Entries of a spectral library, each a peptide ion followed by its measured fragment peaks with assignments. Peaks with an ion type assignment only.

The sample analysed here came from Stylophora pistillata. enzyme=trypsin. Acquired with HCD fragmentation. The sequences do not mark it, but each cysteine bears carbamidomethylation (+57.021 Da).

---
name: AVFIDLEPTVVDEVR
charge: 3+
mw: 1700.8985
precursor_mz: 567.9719
Mz: [120.081,143.118,171.113,173.128,175.119,199.108,201.123,215.138,233.165,243.133,261.158,274.187,318.180,358.160,376.187,403.230,457.751,518.257,546.297,617.326,716.394,817.446,896.481,914.493]
relInt: [100,68,44,9,26,14,27,8,31,8,9,23,16,9,21,16,15,45,13,51,31,19,28,49]
label: ["imm F","a_2","b_2","int. TV-CO","y_1","int. PT","int. TV","int. LE-CO","int. FI-CO","int. LE","int. FI","y_2","b_3","int. DLE","int. FID","y_3","y_8++","y_4","b_5","y_5","y_6","y_7","y_8-H2O","y_8"]
Conf.: secure

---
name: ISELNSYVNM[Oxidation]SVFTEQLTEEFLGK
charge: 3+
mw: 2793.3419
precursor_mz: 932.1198
Mz: [120.081,129.102,136.075,147.112,201.123,204.134,262.085,312.154,317.217,330.165,464.285,593.329,722.371,807.387,823.422,936.495,1047.529,1048.526,1294.633,1441.704]
relInt: [99,21,48,40,21,100,14,15,22,13,22,21,21,13,81,60,15,15,40,51]
label: ["imm F","y_1-H2O","imm Y","y_1","b_2","y_2","int. NM[Oxidation]","b_3-H2O","y_3","b_3","y_4","y_5","y_6","b_7","y_7","y_8","y_9-NH3","y_9-NH3 13C","y_11","y_12"]
Conf.: secure